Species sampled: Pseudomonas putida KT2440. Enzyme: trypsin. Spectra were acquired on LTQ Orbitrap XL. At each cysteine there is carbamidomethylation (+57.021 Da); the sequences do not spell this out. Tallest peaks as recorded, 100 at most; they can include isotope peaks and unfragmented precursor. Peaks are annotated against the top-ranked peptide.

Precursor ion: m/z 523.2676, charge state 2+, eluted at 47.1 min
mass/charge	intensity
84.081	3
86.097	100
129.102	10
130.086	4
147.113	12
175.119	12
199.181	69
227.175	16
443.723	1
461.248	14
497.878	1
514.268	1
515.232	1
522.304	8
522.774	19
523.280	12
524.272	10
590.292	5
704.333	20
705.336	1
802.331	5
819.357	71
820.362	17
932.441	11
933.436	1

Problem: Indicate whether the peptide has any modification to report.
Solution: No.

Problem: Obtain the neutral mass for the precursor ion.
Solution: With 1.00728 as the proton mass, (m/z − 1.00728) × 2 = 1044.521 Da.

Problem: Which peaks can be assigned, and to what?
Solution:
y1 +R 175.12
y4 +TNA 461.25
y5 +E 590.29
y6 +N 704.33
y7 +D 819.36
y8 +L 932.44
b2 +LL 227.18
y7-NH3 802.33
a2 199.18
parent-H2O(2+) 514.27
imm L/I 86.10
y6 M+1 705.34
y7 M+1 820.36
y8 M+1 933.44

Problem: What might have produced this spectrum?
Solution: LLDNETNAR
Reliability: 99%
Runners-up: nothing close

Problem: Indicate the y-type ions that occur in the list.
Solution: y1, y4, y5, y6, y7 and y8.

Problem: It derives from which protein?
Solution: Transporter (yjiY, Q88E27), residues 356 to 364.